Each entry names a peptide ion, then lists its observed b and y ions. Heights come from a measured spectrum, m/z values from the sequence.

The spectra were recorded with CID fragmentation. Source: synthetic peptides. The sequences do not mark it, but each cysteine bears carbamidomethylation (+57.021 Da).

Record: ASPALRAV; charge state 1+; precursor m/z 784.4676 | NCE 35
256.129 2 b3
327.166 8 b4
345.224 5 y3
440.250 16 b5
458.309 6 y4
529.346 2 y5
596.352 100 b6
626.398 32 y6
667.389 39 b7
713.430 6 y7

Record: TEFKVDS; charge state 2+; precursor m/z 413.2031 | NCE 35
221.077 2 y2
231.098 45 b2
320.145 2 y3
360.682 6 b6^2
378.166 3 b3
448.240 4 y4
506.261 1 b4
595.309 100 y5
605.329 2 b5
720.356 5 b6
724.351 2 y6

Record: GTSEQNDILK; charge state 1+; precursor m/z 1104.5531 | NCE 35
373.281 13 y3
375.151 4 b4
488.308 29 y4
503.210 12 b5
602.351 40 y5
617.253 9 b6
730.409 49 y6
732.279 39 b7
845.364 100 b8
859.452 23 y7
946.484 43 y8
958.448 53 b9
1047.532 4 y9

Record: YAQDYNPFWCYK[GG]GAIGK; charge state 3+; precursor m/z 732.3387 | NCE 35
235.108 13 b2
317.218 5 y3
344.211 2 y6^2
363.166 12 b3
388.255 2 y4
425.743 8 y7^2
445.277 20 y5
478.193 15 b4
505.758 17 y8^2
598.798 33 y9^2
641.257 12 b5
672.332 9 y10^2
687.415 13 y6
720.858 51 y11^2
755.299 16 b6
777.880 76 y12^2
850.478 15 y7
852.352 5 b7
859.411 32 y13^2
875.870 3 b12^2
904.380 3 b13^2
916.925 95 y14^2
939.899 3 b14^2
980.954 100 y15^2
996.441 10 b15^2
999.421 15 b8
1010.509 25 y8
1016.473 31 y16^2
1024.952 3 b16^2
1185.500 6 b9
1196.588 13 y9
1345.531 2 b10
1440.709 4 y11

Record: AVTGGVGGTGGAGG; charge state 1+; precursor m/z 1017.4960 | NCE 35
476.210 12 y7
485.272 4 b6
533.231 57 y8
542.293 4 b7
599.315 6 b8
632.300 10 y9
689.321 14 y10
700.362 22 b9
746.343 49 y11
757.384 10 b10
814.405 18 b11
847.390 100 y12
885.442 96 b12
942.464 33 b13

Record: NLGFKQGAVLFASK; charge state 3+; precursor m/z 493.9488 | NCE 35
147.113 2 y1
226.629 2 y4^2
228.134 3 b2
234.145 5 y2
280.663 2 b5^2
283.171 14 y5^2
305.182 14 y3
332.705 19 y6^2
344.692 16 b6^2
368.224 4 y7^2
373.203 6 b7^2
396.734 7 y8^2
408.722 57 b8^2
452.250 84 y4
458.256 51 b9^2
460.764 9 y9^2
514.798 41 b10^2
560.319 10 b5
565.334 100 y5
588.332 11 b11^2
598.345 6 y11^2
623.851 10 b12^2
626.856 6 y12^2
664.403 71 y6
667.367 6 b13^2
683.398 13 y13^2
688.378 13 b6
735.440 9 y7
745.399 7 b7
792.461 22 y8
816.436 16 b8
915.505 8 b9

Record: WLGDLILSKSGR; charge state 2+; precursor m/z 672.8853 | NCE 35
232.140 2 y2
300.171 15 b2
319.172 19 y3
357.192 4 b3
380.737 2 y7^2
437.279 11 y8^2
447.267 17 y4
472.219 23 b4
494.793 4 y9^2
523.304 91 y10^2
534.299 53 y5
557.319 9 b10^2
579.846 36 y11^2
585.303 20 b5
647.383 90 y6
698.387 18 b6
760.468 56 y7
811.471 11 b7
873.552 42 y8
898.503 4 b8
988.579 8 y9
1026.598 6 b9
1045.600 100 y10
1113.630 2 b10
1158.684 5 y11
1170.652 3 b11

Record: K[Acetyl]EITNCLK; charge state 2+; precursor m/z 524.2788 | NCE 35
260.197 2 y2
300.155 35 b2
394.684 3 b6^2
413.239 28 b3
420.228 6 y3
514.287 5 b4
534.270 11 y4
628.330 2 b5
635.318 55 y5
748.402 100 y6
788.361 3 b6
877.445 9 y7
901.445 5 b7

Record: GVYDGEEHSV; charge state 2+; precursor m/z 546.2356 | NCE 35
157.097 1 b2
205.118 1 y2
320.160 9 b3
342.177 5 y3
435.187 11 b4
468.191 100 y8^2
471.220 10 y4
487.696 4 b9^2
492.209 3 b5
600.262 4 y5
621.251 4 b6
657.284 23 y6
750.294 2 b7
772.311 30 y7
887.353 3 b8
935.374 38 y8
974.385 2 b9

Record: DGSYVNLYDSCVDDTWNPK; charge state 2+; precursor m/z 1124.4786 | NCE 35
358.208 8 y3
423.151 4 b4
522.219 8 b5
544.288 7 y4
636.262 4 b6
645.336 14 y5
749.346 22 b7
750.309 8 y12^2
760.362 11 y6
806.851 1 y13^2
863.872 2 y14^2
875.389 38 y7
912.410 19 b8
913.407 16 y15^2
974.458 19 y8
994.938 9 y16^2
1027.437 16 b9
1038.454 5 y17^2
1066.965 2 y18^2
1114.469 4 b10
1134.488 16 y9
1221.521 50 y10
1274.499 6 b11
1336.547 95 y11
1373.568 10 b12
1488.595 8 b13
1499.611 100 y12
1603.622 6 b14
1612.695 22 y13
1704.669 5 b15
1726.738 46 y14
1825.806 5 y15
1890.749 9 b16
1988.870 5 y16